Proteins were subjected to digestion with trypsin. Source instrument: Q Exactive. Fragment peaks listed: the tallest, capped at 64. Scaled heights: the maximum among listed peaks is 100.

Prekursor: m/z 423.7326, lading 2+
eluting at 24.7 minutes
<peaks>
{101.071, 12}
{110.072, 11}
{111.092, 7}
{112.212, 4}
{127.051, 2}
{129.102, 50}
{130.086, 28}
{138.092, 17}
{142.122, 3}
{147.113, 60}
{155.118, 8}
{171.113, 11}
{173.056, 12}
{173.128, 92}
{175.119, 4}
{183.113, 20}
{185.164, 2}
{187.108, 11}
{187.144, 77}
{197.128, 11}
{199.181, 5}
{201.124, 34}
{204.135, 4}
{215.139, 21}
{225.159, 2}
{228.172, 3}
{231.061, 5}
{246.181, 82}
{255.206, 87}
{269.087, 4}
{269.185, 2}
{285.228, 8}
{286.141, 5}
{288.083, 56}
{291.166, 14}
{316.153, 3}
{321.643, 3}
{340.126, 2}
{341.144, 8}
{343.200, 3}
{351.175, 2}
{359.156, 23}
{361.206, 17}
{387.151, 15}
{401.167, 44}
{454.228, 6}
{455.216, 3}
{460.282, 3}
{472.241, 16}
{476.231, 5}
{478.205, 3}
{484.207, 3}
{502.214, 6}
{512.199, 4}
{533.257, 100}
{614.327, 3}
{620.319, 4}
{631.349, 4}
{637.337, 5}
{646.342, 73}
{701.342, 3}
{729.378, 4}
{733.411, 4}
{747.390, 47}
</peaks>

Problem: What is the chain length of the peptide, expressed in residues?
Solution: Residue count: 8.

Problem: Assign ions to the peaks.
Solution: 147.113 = y1 | 246.181 = y2 | 361.206 = y3 | 476.231 = y4 | 533.257 = y5 | 646.342 = y6 | 747.390 = y7 | 201.124 = b2 | 129.102 = y1-18 | 130.086 = y1-17 | 228.172 = y2-18 | 343.200 = y3-18 | 729.378 = y7-18 | 183.113 = b2-18 | 173.128 = a2 | 171.113 = IG internal | 173.056 = GD internal | 187.144 = TI-28 internal | 197.128 = TI-18 internal | 215.139 = TI internal | 231.061 = DD internal | 286.141 = IGD internal | 288.083 = GDD internal | 387.151 = GDDV internal | 401.167 = IGDD internal

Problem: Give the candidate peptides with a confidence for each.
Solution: VTIGDDVK (secure, 99%)

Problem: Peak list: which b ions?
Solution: b2.

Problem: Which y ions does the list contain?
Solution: y1, y2, y3, y4, y5, y6 and y7.

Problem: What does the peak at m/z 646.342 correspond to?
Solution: You are looking at y6 at m/z 646.342, which corresponds to the last 6 residues (IGDDVK), charge 1+.

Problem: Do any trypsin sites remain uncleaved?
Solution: No, none.